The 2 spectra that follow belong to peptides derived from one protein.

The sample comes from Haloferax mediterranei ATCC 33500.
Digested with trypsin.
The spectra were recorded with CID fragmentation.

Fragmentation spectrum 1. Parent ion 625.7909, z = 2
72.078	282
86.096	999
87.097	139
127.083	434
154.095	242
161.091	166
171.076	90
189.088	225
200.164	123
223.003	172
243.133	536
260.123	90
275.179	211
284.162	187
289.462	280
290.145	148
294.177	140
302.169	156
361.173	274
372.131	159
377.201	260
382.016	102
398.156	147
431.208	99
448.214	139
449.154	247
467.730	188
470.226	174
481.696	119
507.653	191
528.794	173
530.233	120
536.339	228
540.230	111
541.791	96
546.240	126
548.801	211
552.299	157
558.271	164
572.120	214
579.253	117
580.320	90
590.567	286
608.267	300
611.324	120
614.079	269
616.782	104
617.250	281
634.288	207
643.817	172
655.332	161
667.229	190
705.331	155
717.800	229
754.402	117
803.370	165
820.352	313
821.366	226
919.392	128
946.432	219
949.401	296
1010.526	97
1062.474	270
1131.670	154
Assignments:
86.096,imm. L/I
87.097,imm. L/I M+1
161.091,a2
171.076,b2-H2O
189.088,b2
284.162,b3-H2O
290.145,y2
302.169,b3
431.208,b4
448.214,y4
546.240,b5
616.782,prec-H2O(2+)
634.288,y5
705.331,y6
803.370,b7
820.352,y7
949.401,y8
1062.474,y9
Possible sequences:
1) STLEDAWSADR 99%

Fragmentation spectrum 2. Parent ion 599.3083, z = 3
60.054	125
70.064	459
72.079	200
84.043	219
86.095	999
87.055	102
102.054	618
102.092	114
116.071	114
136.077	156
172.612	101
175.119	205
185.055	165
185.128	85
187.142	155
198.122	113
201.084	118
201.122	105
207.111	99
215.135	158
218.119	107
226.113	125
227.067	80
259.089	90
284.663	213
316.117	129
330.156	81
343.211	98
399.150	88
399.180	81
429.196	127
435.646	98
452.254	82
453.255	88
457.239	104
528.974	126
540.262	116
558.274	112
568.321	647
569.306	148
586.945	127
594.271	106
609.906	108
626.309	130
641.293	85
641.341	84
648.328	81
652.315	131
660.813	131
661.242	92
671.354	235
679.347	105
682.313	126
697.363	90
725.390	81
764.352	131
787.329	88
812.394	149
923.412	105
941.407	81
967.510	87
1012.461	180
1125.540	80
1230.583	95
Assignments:
70.064,imm. P
84.043,imm. E-H2O
86.095,imm. L/I
102.054,imm. E
175.119,y1
185.128,int(IA)
187.142,a2
215.135,b2
284.663,y5(2+)
343.211,y3
429.196,int(IAED)
453.255,y4-H2O
540.262,b5-H2O
558.274,b5
568.321,y5
671.354,b6
679.347,y6-H2O
697.363,y6
812.394,y7
923.412,y8-H2O
1012.461,y9
1125.540,y10
Possible sequences:
1) TLLDDIIAEDEPQPAR 99%

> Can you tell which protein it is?
DUF4872 domain-containing protein (HFX_6060, I3RAC7).

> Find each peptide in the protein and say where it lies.
STLEDAWSADR (152-162), TLLDDIIAEDEPQPAR (291-306).

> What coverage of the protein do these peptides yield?
covered=27; length=339 residues; coverage=8%